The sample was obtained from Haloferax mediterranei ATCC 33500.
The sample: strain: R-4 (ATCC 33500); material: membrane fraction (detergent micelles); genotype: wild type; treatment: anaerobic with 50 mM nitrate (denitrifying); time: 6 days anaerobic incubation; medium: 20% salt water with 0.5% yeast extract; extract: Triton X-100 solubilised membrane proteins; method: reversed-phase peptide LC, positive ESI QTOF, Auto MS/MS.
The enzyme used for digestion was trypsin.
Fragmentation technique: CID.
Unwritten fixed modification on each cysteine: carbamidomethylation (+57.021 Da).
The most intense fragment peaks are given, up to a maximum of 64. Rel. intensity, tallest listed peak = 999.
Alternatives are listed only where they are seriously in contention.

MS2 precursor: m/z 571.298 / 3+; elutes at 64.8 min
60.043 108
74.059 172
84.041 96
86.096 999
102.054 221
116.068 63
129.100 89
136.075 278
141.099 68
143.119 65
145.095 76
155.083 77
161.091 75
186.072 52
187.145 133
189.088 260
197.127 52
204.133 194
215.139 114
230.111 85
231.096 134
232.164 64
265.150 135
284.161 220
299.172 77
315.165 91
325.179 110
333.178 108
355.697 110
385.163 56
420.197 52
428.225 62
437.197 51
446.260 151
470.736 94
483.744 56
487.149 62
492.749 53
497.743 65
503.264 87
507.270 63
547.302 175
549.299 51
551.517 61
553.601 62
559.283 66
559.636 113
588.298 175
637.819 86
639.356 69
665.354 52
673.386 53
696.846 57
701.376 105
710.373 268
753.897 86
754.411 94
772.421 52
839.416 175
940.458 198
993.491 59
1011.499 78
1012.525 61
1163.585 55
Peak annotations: 74.059 -> y1++ | 204.133 -> y2 | 333.178 -> y3 | 446.260 -> y4 | 547.302 -> y5 | 710.373 -> y6 | 839.416 -> y7 | 940.458 -> y8 | 470.736 -> y8++ | 1011.499 -> y9 | 189.088 -> b2 | 588.298 -> b6 | 701.376 -> b7 | 772.421 -> b8 | 315.165 -> y3-H2O | 265.150 -> y5-H2O++ | 993.491 -> y9-H2O | 497.743 -> y9-NH3++ | 1163.585 -> y11-H2O | 696.846 -> y13-H2O++ | 753.897 -> y14-NH3++ | 284.161 -> b3-H2O | 754.411 -> b8-H2O | 161.091 -> a2 | 673.386 -> a7 | 187.145 -> internal TL-CO | 197.127 -> internal TL-H2O | 215.139 -> internal TL | 231.096 -> internal TE | 299.172 -> internal QGL | 86.096 -> imm(L/I) | 102.054 -> imm(E) | 136.075 -> imm(Y)
Ranked matches:
- STLTQGLATEYTLEGK (prob. 99%)
Mods: none
Monoisotopic mass: 1710.8676 Da
Share of listed intensity explained: 70%
Backbone bonds with an ion: 11 of 15
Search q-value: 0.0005
Protein match: ABC transporter substrate-binding protein (oppA, I3R270)
Position in protein: 104-119
Taxon: Haloferax mediterranei